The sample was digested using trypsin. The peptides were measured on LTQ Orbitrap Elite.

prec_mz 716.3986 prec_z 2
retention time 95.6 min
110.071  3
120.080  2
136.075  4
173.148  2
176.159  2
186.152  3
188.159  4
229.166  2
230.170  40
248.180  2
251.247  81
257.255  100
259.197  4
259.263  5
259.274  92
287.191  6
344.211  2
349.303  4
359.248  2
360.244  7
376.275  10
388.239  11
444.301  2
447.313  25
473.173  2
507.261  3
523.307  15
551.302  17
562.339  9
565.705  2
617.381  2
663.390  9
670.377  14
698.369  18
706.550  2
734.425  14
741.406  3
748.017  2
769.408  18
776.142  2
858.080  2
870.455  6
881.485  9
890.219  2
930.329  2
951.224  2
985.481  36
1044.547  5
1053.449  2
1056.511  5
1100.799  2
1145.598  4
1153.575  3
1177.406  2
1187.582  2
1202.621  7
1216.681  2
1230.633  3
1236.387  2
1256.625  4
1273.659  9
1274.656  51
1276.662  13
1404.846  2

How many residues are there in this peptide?
Length: 9 residues.

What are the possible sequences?
(+229.16)-GTYFATDAK(+229.16), 0.99

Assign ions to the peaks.
- imm(F), 120.080
- imm(Y), 136.075
- intact tag, 230.170
- a1, 259.197
- b1, 287.191
- y1-NH3, 359.248
- a2, 360.244
- y1, 376.275
- b2, 388.239
- y2, 447.313
- a3, 523.307
- b3, 551.302
- y3, 562.339
- y4, 663.390
- a4, 670.377
- b4, 698.369
- y5, 734.425
- b5, 769.408
- b6, 870.455
- y6, 881.485
- b7, 985.481
- y7, 1044.547
- b8, 1056.511
- y8, 1145.598

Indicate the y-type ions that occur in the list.
y1, y2, y3, y4, y5, y6, y7 and y8.

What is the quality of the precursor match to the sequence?
Calculated m/z 716.3978 implies an error of +1.1 ppm.

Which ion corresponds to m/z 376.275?
Ion: y1. m/z: 376.275. Corresponds to the last residue (K), charge 1+.

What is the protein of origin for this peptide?
Poly [ADP-ribose] polymerase (MGAL_10B083871, A0A8B6CDI4), residues 925 to 933.